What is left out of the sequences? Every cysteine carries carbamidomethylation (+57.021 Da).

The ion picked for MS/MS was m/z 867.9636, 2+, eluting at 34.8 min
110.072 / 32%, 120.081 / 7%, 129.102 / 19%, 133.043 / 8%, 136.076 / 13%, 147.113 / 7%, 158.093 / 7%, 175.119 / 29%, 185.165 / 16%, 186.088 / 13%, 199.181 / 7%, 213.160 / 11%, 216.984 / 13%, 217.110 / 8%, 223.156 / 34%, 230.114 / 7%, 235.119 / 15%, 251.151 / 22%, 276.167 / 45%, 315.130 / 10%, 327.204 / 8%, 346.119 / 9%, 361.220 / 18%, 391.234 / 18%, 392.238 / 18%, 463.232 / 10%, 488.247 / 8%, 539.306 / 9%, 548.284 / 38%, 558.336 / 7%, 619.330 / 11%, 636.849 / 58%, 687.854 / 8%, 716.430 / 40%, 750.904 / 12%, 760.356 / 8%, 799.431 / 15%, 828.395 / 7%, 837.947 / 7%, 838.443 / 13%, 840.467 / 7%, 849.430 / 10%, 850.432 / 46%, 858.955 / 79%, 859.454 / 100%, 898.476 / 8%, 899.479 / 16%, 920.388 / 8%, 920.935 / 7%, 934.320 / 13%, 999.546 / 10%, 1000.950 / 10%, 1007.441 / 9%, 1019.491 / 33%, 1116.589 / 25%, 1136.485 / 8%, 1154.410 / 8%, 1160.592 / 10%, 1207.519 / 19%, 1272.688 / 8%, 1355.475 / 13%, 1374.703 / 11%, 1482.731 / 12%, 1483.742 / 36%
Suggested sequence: HPLDRPSTDLLEVSR (confidence 99%)
PTMs: none
Formula: C74H123N23O25
Monoisotopic mass: 1733.9060 Da
From protein: Spectrin beta chain (LOC116290061, A0A6P8HCV3)
Observed mass: 1733.913 Da
Residues whose order the peaks leave open: L3-D4, P6-D9, L10-E12, V13-S14
Assigned peaks:
  175.12 y1+
  361.22 y3+
  716.43 y6+
  1116.59 y10+
  1272.69 y11+
  636.85 y11++
  750.90 y13++
  799.43 y14++
  235.12 b2+
  463.23 b4+
  619.33 b5+
  1019.49 b9+
  1374.70 b12+
  687.85 b12++
  158.09 y1-NH3+
  217.11 b2-H2O+
  858.96 parent-H2O++
  859.45 parent-NH3++
  110.07 H immonium
Likely interfering peptide: LVNAEAENTEDPEFR (2+, m/z 867.40): b2+ 213.16, b3+ 327.20, y4+ 548.28, y8+ 1007.44, y9+ 1136.49, y10+ 1207.52

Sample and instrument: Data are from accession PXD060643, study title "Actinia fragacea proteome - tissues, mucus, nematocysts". Sampled organism(s): Actinia fragacea. Cleavage enzyme: trypsin. Acquisition: HCD on Q Exactive HF.